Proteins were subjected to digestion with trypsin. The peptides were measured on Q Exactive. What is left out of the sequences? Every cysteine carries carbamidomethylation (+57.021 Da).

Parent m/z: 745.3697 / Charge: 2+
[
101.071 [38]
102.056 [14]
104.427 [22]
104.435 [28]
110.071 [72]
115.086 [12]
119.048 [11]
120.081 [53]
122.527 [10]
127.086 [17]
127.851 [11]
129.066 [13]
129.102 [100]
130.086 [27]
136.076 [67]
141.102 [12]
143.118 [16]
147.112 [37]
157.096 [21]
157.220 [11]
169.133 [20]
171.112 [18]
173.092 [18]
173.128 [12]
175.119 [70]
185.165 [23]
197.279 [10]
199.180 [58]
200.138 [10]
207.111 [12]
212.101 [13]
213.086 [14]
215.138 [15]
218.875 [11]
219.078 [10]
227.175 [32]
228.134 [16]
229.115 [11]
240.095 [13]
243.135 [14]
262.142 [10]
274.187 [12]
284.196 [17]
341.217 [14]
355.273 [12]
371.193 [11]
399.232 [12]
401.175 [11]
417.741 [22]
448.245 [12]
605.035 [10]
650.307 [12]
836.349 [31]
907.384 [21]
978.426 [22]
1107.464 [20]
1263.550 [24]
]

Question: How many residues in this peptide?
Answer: 15 residues in total.

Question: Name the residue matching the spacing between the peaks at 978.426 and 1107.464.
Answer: Gap: 129.038 | Match: glutamate (E) | Residue mass: 129.043

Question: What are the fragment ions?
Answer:
mz,ion
175.119,y1 +R
836.349,y8
907.384,y9 +A
978.426,y10 +A
1107.464,y11 +E
1263.550,y13 +GV
227.175,b2 +LI
284.196,b3 +G
199.180,a2
102.056,imm. E

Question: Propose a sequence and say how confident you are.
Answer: LIGVEAAGEGMETGR
Estimated probability: 99%

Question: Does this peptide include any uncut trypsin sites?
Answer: None.

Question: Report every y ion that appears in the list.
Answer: y1, y8, y9, y10, y11 and y13.

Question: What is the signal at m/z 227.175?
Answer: m/z 227.175 is assigned as b2, that is, the first 2 residues (LI), charge 1+.

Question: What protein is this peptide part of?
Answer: Tryptophan synthase beta chain (trpB, Q7WD04), residues 257 to 271.